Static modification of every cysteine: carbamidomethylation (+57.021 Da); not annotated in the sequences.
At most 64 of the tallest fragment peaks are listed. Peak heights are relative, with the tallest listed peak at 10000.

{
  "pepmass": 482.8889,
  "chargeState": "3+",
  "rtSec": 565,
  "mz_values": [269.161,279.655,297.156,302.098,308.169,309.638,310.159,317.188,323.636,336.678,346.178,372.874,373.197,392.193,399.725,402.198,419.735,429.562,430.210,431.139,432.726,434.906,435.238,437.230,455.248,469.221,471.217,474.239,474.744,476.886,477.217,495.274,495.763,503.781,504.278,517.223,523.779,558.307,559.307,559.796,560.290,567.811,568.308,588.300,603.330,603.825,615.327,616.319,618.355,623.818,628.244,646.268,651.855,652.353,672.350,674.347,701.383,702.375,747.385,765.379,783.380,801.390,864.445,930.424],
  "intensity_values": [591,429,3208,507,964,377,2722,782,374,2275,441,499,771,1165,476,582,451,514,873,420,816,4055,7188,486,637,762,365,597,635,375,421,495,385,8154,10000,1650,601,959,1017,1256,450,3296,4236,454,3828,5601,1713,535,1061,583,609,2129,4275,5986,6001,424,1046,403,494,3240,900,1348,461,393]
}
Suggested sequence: unknown

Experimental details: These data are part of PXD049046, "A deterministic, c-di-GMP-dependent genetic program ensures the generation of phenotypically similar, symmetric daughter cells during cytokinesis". Taxon: Myxococcus xanthus. Enzymatic digestion was performed using trypsin. The mass spectrometer used was Orbitrap Exploris 480, with HCD as the fragmentation method.